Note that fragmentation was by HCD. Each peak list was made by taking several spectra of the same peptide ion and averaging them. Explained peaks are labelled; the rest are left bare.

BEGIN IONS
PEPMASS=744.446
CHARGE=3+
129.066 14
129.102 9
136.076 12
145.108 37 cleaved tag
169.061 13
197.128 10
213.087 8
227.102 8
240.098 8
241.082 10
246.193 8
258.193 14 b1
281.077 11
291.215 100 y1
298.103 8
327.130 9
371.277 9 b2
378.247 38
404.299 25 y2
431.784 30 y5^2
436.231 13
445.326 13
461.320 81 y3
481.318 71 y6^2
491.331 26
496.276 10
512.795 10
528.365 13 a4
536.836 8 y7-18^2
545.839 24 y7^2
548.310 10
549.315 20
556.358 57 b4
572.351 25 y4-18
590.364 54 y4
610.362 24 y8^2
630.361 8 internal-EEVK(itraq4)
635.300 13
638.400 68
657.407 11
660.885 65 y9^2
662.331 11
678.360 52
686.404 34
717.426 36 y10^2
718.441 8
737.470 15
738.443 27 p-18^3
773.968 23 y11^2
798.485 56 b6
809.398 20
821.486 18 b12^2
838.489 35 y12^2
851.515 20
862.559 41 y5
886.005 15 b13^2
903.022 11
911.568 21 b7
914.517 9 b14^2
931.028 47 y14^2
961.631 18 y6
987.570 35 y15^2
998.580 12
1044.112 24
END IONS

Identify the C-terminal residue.
Lysine [K].

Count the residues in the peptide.
16 amino acid residues.

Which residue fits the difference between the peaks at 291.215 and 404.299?
The separation is 113.084, consistent with leucine or isoleucine (L/I) at residue mass 113.084.

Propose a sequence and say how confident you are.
{"(itraq4)-LIGQEIITEEVK(itraq4)EGIK(itraq4)": "almost certain"}